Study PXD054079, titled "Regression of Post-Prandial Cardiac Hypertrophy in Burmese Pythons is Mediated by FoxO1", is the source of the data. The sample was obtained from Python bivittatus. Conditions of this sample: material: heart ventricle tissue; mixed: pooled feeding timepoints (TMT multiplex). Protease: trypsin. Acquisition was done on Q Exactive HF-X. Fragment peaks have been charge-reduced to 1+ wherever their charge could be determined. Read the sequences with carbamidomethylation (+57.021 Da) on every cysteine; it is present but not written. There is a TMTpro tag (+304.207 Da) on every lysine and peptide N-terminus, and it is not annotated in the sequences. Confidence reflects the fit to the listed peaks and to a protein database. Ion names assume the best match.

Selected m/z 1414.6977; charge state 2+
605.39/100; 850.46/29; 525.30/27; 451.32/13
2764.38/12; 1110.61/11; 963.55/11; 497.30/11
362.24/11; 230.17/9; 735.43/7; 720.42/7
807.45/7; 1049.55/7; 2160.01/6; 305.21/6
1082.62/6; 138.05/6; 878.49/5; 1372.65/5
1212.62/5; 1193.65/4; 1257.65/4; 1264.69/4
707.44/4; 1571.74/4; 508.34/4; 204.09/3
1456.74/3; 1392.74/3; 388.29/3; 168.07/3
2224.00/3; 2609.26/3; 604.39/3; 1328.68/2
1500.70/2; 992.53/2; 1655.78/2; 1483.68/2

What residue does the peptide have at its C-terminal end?
That is lysine (K).

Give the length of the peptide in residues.
The peptide has 20 residues.

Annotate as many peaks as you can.
305.21,whole tag
362.24,b1
451.32,y1
497.30,a2
508.34,y2
525.30,b2
605.39,y3
707.44,a4
720.42,y4
735.43,b4
807.45,y5
850.46,b5
878.49,y6
963.55,b6
992.53,y7
1049.55,y8
1082.62,a7
1110.61,b7
1193.65,b8-CH4SO
1212.62,y9
1257.65,b8
1264.69,b9-CH4SO
1328.68,b9
1372.65,y10
1392.74,b10-CH4SO
1456.74,b10
1483.68,y11-NH3
1500.70,y11
1571.74,y12
2160.01,b17-CH4SO
2224.00,b17

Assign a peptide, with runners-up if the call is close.
1) GYPLDLFM(ox)AQCYGNASDPGK: 0.99

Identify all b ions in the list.
b1, b2, b4, b5, b6, b7, b8, b9, b10 and b17.

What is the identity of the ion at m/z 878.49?
What appears at m/z 878.49 is y6, namely the last 6 residues (ASDPGK), charge 1+.

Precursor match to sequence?
The calculated m/z is 1414.6976, so the error is +0.1 ppm.

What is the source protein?
2-oxoisovalerate dehydrogenase subunit alpha (BCKDHA, A0A9F2RD76), residues 177 to 196.